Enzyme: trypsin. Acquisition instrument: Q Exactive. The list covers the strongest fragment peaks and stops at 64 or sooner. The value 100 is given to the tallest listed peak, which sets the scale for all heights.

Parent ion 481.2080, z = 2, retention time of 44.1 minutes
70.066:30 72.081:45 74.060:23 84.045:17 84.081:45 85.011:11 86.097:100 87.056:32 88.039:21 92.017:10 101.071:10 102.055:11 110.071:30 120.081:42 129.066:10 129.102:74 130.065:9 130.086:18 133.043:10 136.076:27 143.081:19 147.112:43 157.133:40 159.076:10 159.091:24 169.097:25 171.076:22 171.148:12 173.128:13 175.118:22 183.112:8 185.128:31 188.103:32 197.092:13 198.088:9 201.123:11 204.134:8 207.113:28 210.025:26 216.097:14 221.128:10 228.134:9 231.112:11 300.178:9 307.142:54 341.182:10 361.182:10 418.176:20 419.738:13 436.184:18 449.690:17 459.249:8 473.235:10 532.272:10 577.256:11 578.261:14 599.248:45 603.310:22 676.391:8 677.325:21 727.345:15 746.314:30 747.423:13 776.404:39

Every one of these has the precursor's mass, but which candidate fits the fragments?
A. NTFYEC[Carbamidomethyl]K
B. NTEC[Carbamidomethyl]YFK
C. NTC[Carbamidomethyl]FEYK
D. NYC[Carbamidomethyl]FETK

Candidate A.

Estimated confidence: 99%
Peak assignments:
* 129.10 = y1-18
* 307.14 = y2
* 84.08 = immonium K-17
* 599.25 = y4
* 147.11 = y1
* 120.08 = immonium F
* 87.06 = a1
* 188.10 = a2
* 746.31 = y5
* 136.08 = immonium Y
* 74.06 = immonium T
* 418.18 = y3-18
* 436.18 = y3
* 130.09 = y1-17
* 84.05 = immonium E-18
* 216.10 = b2
* 102.06 = immonium E
* 133.04 = immonium C(cam)
* 198.09 = b2-18